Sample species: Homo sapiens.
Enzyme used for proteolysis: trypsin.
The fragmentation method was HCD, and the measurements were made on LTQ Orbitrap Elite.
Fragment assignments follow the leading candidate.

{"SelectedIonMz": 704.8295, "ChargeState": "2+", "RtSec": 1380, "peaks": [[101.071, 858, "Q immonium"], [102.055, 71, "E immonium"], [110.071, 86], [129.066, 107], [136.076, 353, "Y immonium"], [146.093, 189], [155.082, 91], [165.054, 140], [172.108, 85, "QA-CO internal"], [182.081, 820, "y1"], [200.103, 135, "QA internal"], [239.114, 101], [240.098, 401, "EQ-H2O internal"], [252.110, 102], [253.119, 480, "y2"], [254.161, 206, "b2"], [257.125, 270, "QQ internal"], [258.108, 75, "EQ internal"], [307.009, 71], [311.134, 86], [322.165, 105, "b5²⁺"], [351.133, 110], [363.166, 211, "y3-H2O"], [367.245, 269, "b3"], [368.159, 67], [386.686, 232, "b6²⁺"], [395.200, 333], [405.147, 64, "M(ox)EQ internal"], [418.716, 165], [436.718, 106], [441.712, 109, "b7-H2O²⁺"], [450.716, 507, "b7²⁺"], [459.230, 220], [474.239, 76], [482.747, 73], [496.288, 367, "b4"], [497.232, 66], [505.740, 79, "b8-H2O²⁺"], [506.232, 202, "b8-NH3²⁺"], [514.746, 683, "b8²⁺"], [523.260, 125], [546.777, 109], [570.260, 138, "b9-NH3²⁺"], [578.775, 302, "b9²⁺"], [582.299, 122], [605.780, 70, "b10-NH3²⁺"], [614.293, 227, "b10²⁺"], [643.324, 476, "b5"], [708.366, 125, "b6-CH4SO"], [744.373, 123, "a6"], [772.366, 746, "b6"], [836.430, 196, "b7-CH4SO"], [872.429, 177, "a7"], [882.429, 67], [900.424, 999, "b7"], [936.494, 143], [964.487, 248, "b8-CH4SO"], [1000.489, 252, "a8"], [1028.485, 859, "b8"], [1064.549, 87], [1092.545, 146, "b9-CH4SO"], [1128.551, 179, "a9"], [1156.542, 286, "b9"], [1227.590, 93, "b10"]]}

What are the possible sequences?
RPLEM(ox)EQQQAY
Chance of being right: 0.99

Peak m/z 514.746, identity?
Peak at m/z 514.746, assigned b8²⁺: the first 8 residues (RPLEMEQQ), charge 2+.